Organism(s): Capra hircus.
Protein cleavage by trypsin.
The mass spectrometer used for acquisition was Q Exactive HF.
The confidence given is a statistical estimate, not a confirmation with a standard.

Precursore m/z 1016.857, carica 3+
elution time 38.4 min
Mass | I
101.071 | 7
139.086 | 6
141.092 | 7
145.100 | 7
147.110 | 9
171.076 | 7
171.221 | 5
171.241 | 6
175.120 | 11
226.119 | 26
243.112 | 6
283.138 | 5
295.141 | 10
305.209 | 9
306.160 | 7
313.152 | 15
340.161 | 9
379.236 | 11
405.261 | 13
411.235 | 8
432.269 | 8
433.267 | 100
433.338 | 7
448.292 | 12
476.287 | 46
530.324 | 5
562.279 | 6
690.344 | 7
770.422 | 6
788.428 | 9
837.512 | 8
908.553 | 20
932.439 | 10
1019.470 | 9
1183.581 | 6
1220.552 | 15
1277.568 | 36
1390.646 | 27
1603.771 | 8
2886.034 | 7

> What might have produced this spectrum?
[+304.2054]-QPPPLAPQSPQGGVLGGGSSNQQQQMR
Reliability: secure

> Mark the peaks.
175.120 (y1), 306.160 (y2), 562.279 (y4), 690.344 (y5), 932.439 (y7), 1019.470 (y8), 1220.552 (y11), 1277.568 (y12), 1390.646 (y13), 1603.771 (y16), 433.267 (b1), 530.324 (b2), 837.512 (b5), 908.553 (b6), 226.119 (internal-PQ), 243.112 (internal-NQ), 295.141 (internal-PQS-H2O), 313.152 (internal-PQS), 340.161 (internal-PQGG), 379.236 (internal-PPLA), 476.287 (internal-PPPLA), 101.071 (imm. Q)